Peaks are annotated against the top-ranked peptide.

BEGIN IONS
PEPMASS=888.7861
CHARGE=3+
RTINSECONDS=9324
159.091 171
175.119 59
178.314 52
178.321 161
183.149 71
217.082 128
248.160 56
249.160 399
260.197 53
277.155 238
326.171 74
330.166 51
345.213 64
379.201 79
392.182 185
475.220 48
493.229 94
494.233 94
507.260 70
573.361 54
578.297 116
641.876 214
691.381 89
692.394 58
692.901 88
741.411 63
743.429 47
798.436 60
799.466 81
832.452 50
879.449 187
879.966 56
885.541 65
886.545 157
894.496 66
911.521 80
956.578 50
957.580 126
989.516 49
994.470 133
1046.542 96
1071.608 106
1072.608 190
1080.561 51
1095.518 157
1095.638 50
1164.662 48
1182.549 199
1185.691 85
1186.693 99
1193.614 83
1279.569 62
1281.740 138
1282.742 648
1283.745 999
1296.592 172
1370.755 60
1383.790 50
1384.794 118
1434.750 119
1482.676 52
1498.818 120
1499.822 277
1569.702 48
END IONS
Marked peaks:
y2 +TK: 248.160
y3 +M: 379.201
y4 +Q: 507.260
y5 +A: 578.297
y6 +L: 691.381
y8 +GM: 879.449
y9 +D: 994.470
y10 +T: 1095.518
y11 +S: 1182.549
y12 +N: 1296.592
y13 +W: 1482.676
y14 +S: 1569.702
b7: 798.436
b8 +I: 911.521
b10 +LA: 1095.638
y12-NH3: 1279.569
b8-NH3: 894.496
b11-H2O: 1164.662
W immonium: 159.091
Best hit: QKVLAEEILASWNSTDGMLAQMTK (0.99)
Modifications: none; Elemental formula: C115H190N30O38S2; Monoisotopic mass: 2663.3299 Da; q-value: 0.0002; Precursor neutral mass: 2663.336 Da; Residues whose order the peaks leave open: Q1-E7, L9-A10, G17-M18, T23-K24

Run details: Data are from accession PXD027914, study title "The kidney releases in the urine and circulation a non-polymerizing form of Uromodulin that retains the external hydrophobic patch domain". The peptides result from digestion with trypsin. Tandem mass spectra were obtained by HCD.